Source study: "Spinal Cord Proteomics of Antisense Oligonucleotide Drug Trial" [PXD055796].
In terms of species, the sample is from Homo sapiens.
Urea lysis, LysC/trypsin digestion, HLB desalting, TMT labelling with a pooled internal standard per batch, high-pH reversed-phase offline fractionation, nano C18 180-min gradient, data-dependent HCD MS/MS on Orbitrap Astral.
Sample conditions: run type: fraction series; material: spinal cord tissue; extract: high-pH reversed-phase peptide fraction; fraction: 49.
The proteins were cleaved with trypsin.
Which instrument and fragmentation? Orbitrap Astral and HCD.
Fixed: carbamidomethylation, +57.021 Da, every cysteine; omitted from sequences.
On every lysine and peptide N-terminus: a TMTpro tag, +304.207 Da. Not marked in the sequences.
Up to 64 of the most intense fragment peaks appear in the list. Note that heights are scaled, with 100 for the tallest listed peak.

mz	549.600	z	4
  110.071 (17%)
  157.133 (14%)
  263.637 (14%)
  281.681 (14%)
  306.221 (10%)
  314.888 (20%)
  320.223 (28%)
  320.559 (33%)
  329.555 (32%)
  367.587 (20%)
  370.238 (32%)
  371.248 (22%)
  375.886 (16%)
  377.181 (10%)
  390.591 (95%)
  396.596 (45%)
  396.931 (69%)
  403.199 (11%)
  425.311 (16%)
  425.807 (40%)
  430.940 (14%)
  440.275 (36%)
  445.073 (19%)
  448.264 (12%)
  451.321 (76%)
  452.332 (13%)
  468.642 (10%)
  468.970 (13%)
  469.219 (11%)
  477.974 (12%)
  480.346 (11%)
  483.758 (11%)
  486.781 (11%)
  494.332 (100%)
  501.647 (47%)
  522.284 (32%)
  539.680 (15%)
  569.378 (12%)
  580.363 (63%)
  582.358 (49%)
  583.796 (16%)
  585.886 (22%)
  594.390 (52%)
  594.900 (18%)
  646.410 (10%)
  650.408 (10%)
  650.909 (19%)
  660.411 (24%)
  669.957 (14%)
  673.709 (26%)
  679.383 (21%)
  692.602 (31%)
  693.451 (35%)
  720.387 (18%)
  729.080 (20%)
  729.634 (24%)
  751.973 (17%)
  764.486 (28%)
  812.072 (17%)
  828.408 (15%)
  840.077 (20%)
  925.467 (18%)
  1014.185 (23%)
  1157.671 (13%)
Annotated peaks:
m/z 451.321: y1 +K
m/z 580.363: y2 +E
m/z 693.451: y3 +L
m/z 764.486: y4 +A
m/z 425.807: b2^2+ +KL
m/z 494.332: b3^2+ +H
m/z 367.587: b4^3+ +I
m/z 594.390: b5^2+ +S
m/z 396.596: b5^3+
m/z 440.275: b6^3+ +M
m/z 477.974: b7^3+ +L
m/z 751.973: b8^2+ +A
m/z 501.647: b8^3+
m/z 582.358: b10^3+ +LE
m/z 281.681: y2-H2O^2+
m/z 585.886: b5-NH3^2+
m/z 650.909: b6-H2O^2+
m/z 403.199: int SMLA
m/z 110.071: H immonium
Peptide call: KLHISMLALEK
Match confidence: 99%
Elemental formula: C82[13C]21H178N18[15N]6O24S
Intensity explained: 43%
Bond coverage: 9 of 10
Protein: WD repeat-containing protein 47 (WDR47, O94967)
Protein's organism: Homo sapiens
Order not fixed by the main ion series: K1-L2